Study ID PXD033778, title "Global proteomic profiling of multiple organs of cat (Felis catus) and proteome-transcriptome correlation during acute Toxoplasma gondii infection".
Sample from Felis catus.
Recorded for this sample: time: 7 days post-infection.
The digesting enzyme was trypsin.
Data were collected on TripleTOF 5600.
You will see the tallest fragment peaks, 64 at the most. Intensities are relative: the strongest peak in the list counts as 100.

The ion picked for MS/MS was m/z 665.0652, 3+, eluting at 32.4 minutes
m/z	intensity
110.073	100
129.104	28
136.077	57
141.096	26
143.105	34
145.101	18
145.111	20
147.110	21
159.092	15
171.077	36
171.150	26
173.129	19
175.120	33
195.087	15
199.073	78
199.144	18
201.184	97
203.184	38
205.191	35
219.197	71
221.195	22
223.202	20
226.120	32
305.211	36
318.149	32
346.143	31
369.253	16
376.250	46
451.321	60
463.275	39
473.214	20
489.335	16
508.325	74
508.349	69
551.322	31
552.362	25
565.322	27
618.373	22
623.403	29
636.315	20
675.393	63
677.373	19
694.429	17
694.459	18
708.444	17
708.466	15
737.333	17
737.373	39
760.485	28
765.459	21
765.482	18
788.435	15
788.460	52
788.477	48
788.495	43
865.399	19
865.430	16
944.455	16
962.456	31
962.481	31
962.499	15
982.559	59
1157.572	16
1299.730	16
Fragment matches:
ion	m/z
y1	451.32
y2	552.36
y3	623.40
y4	694.43
y5	765.48
b1	376.25
b2	489.34
b3	618.37
b4	675.39
b5	788.48
b6^2+	463.28
b7	982.56
b8^2+	565.32
b10	1299.73
a5	760.49
H immonium	110.07
intact tag	305.21
Potential peptides: {"[iTRAQ8plex]-ALEGLHGFVAAATK[iTRAQ8plex]": "highly likely"}
Mass error: +6.0 ppm
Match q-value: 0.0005
Precursor neutral mass: 1992.174 Da